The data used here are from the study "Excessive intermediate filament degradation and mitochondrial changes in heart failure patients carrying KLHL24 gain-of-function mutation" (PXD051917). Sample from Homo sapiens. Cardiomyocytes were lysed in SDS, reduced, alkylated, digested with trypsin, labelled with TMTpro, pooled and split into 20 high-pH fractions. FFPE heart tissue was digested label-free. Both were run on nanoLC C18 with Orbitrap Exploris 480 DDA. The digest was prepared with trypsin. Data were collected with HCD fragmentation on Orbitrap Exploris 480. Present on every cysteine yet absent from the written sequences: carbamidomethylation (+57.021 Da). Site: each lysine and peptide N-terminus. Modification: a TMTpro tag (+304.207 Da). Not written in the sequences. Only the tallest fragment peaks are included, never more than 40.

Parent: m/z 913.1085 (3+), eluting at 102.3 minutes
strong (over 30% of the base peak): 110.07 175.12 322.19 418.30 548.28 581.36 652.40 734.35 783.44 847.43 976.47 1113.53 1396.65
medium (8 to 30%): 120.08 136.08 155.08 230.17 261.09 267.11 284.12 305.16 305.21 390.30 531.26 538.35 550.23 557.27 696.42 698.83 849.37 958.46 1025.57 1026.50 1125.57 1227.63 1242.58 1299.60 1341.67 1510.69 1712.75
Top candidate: IYAMEISDNPGEHELGEPEFR
Confidence: almost certain, 99%
Lower-ranked matches: -
Modifications: only the fixed ones
Monoisotopic mass: 2736.3026 Da
Matched intensity: 93%
Precursor neutral mass: 2736.304 Da
Residues whose order the peaks leave open: E5-I6, S7-D8, G16-E17, P18-E19
Marked peaks:
y1 +R: 175.12
y2 +F: 322.19
y4 +PE: 548.28
y6 +GE: 734.35
y7 +L: 847.43
y8 +E: 976.47
y9 +H: 1113.53
y9++: 557.27
y10 +E: 1242.58
y11 +G: 1299.60
y12 +P: 1396.65
y12++: 698.83
y13 +N: 1510.69
y15 +SD: 1712.75
b1 +I: 418.30
b2 +Y: 581.36
b3 +A: 652.40
b4 +M: 783.44
b6 +EI: 1025.57
b8 +SD: 1227.63
b9 +N: 1341.67
y2-NH3: 305.16
y4-NH3: 531.26
y8-H2O: 958.46
a1: 390.30
PG internal: 155.08
ME internal: 261.09
EH internal: 267.11
PGE internal: 284.12
PGEHE internal: 550.23
immonium H: 110.07
immonium F: 120.08
immonium Y: 136.08
cleaved tag: 305.21